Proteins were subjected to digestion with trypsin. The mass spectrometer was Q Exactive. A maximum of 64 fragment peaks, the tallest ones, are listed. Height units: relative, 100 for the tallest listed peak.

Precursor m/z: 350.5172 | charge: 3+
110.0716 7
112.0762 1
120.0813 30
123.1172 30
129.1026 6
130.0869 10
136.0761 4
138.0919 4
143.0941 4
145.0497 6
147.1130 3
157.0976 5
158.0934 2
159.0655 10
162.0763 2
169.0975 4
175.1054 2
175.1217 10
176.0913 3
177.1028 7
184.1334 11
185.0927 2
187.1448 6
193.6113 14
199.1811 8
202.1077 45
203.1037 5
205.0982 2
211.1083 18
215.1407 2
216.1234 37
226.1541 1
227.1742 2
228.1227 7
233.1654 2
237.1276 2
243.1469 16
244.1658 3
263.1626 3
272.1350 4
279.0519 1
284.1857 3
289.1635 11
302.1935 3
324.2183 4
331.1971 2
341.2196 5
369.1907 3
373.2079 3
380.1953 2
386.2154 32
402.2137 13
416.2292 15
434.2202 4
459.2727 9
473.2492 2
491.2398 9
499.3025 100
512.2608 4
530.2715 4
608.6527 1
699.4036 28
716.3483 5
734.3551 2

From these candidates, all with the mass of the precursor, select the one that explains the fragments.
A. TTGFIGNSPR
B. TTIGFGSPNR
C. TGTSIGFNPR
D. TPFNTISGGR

Best fit: B
The b and y ion matches total 5 for A, 10 for B, 3 for C and 2 for D.

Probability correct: 0.99
Ion assignments: 120.0813: imm(F), 158.0934: y1-NH3+, 175.1054: a2+, 175.1217: y1+, 185.0927: b2-H2O+, 193.6113: y3++, 203.1037: b2+, 228.1227: y4-H2O++, 237.1276: y4++, 272.1350: y2-NH3+, 289.1635: y2+, 369.1907: y3-NH3+, 373.2079: b4+, 386.2154: y3+, 473.2492: y4+, 512.2608: y5-H2O+, 530.2715: y5+, 716.3483: y7-H2O+, 734.3551: y7+